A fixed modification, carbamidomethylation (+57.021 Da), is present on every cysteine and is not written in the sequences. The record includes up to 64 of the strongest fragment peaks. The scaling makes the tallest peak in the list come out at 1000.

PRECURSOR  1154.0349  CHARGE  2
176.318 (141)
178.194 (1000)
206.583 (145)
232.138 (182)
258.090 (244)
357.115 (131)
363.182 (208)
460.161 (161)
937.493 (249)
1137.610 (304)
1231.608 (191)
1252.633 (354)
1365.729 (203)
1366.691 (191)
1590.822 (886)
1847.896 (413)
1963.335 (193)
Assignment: NGAGCPCPQLDSLAGSFLVMGR
Match confidence: strong
Competing matches: none
Calculated monoisotopic mass: 2306.0606 Da
Bond coverage: 8 of 21
From protein: Secreted frizzled-related protein 5 (SFRP5, Q5T4F7)
Residues whose order the peaks leave open: N1-C5, P6-C7, P8-Q9, S12-L13, A14-V19, G21-R22
Assignments:
232.138 y2
258.090 int CP
363.182 y3
460.161 b5
937.493 y9
1137.610 y11
1252.633 y12
1365.729 y13
1590.822 y15
1847.896 y17

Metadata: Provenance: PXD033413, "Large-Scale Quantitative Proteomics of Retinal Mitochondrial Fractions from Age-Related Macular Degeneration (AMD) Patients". Species of origin: Homo sapiens. Sample conditions: material: retinal pigment epithelium, organelle-enriched fraction; clinical group: no AMD (Minnesota Grading System stage 1). Peptides were generated by digestion with trypsin. These spectra were measured on Orbitrap Fusion Lumos.